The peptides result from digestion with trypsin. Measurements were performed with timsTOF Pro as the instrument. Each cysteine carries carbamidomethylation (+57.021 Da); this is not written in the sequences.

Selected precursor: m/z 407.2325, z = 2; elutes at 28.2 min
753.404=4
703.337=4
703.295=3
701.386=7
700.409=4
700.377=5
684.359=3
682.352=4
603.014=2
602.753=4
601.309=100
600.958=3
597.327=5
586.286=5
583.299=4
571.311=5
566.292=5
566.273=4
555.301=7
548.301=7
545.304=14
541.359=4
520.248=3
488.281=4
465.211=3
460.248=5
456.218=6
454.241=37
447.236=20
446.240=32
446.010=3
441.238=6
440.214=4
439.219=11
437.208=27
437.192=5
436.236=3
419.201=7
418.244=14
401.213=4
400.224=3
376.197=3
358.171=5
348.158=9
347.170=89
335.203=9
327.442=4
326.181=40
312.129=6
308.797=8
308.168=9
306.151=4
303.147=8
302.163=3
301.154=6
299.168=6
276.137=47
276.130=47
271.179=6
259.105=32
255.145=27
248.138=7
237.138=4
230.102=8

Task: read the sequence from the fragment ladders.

The neutral mass of the precursor (m/z 407.2325, 2+) is 812.450 Da.

We read the y series from the C-terminus, starting from water plus a proton (19.018):
y2 255.145: +236.127 = a gap that may be H + V (this step gives no order)
y3 326.181: +71.036 = A
y4 454.241: +128.060 = Q
y5 601.309: +147.068 = F
y6 700.377: +99.068 = V
MH+ exceeds the last y ion by 113.08, corresponding to L/I

Combined: LVFQA{236.127}. These steps give only the mass of each gap. Mass does not tell L from I, so L stands for either.

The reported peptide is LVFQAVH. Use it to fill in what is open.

Gap 236.127 -> VH (236.127)
Whole peptide: calculated 812.454 Da, measured 812.450.

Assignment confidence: 0.99
Annotated peaks: 601.309: y5 | 347.170: internal FQA | 326.181: y3 | 454.241: y4 | 446.240: internal VFQA | 255.145: y2 | 437.208: y4-NH3 | 301.154: y5^2 | 700.377: y6 | 488.281: b4